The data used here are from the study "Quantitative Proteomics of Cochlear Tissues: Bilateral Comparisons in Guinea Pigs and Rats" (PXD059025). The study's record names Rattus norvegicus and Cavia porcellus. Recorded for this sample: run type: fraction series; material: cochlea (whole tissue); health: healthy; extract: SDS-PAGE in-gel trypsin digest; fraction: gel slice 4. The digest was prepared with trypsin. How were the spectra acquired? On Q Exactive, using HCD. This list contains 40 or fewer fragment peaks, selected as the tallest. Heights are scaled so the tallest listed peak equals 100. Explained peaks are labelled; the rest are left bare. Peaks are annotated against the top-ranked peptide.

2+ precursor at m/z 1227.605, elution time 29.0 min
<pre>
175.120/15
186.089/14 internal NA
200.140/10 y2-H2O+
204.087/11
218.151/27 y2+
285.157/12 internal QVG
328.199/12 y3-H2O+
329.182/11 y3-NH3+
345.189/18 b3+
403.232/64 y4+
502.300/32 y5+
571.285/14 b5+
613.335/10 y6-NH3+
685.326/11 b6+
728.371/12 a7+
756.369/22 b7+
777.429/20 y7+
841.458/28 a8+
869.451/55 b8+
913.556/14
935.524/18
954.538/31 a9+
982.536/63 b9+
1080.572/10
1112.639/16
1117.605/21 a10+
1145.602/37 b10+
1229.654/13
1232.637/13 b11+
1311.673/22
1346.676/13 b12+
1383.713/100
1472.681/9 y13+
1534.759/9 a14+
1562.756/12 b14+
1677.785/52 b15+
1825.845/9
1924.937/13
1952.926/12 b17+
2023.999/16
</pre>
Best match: TSRPENAIIYSNSEDFQVGQAK - 0.99
Modifications: none
Intensity explained: 71%
Bond coverage: 14 of 21
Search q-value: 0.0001
Protein match: transketolase (TKT, H0UT42)